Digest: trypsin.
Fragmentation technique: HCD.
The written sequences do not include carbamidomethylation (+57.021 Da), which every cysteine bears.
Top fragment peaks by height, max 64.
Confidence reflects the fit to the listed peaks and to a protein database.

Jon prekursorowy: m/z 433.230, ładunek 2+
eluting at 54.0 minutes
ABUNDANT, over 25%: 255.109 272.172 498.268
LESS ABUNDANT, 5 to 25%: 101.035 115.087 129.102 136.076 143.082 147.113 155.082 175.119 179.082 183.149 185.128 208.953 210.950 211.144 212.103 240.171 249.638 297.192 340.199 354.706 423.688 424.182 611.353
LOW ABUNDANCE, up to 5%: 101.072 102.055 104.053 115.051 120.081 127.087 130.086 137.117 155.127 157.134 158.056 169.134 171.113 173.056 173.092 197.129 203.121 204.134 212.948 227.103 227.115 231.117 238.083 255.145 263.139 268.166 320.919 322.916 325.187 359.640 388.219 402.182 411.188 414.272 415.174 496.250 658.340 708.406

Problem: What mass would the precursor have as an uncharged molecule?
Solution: With 1.00728 as the proton mass, (m/z − 1.00728) × 2 = 864.445 Da.

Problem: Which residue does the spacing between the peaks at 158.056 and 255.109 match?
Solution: A residue mass of 97.053, that of proline (P), matches the observed gap of 97.053.

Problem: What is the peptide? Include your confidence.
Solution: [Carbamyl]-GGPLPEPR
Assignment confidence: secure, 99%
Not ruled out: -

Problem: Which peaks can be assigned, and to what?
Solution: b1 = 101.035; imm E = 102.055; int GP-CO = 127.087; int GP = 155.082; b2 = 158.056; y1 = 175.119; int PL-CO = 183.149; int PL = 211.144; int PE = 227.103; a3 = 227.115; y4(2+) = 249.638; b3 = 255.109; y2-NH3 = 255.145; int GPL = 268.166; y2 = 272.172; y6(2+) = 354.706; y4 = 498.268; y5 = 611.353; y6 = 708.406

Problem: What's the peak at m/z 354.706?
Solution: The signal at m/z 354.706 corresponds to y6(2+), namely the last 6 residues (PLPEPR), charge 2+.

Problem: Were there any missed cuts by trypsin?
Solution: No missed cleavages.

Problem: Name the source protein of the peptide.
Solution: Cleavage stimulation factor subunit 2 (CSTF2, P33240), residues 374 to 381.